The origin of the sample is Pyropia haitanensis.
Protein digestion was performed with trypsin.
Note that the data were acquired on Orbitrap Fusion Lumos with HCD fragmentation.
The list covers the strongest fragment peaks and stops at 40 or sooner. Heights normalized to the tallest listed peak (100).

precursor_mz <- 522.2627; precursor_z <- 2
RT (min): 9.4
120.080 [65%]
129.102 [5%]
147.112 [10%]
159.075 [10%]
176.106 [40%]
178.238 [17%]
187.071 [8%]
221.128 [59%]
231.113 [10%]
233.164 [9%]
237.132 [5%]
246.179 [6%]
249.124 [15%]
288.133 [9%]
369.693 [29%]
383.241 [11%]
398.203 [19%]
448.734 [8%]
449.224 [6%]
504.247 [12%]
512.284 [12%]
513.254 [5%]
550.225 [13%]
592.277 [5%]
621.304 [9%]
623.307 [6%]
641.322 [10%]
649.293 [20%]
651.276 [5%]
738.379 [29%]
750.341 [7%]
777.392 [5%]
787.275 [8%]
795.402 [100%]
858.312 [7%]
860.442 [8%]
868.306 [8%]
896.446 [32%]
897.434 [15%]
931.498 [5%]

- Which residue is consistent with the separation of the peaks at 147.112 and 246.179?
  The two peaks differ by 99.067; this matches valine (V), residue mass 99.068.

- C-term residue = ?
  The residue is lysine (K).

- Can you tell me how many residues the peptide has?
  Residues: 9.

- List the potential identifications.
  FTGPEEHVK, high

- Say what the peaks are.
  120.080 -> immonium F | 129.102 -> y1-H2O+ | 147.112 -> y1+ | 159.075 -> internal TG | 221.128 -> a2+ | 231.113 -> b2-H2O+ | 246.179 -> y2+ | 249.124 -> b2+ | 288.133 -> b3-H2O+ | 369.693 -> y6++ | 383.241 -> y3+ | 398.203 -> y7++ | 448.734 -> y8++ | 512.284 -> y4+ | 513.254 -> precursor-H2O++ | 592.277 -> internal PEEHV | 623.307 -> y5-H2O+ | 641.322 -> y5+ | 738.379 -> y6+ | 777.392 -> y7-H2O+ | 795.402 -> y7+ | 896.446 -> y8+

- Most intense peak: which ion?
  The ion y7+ accounts for m/z 795.402: the last 7 residues (GPEEHVK), charge 1+.

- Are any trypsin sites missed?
  None.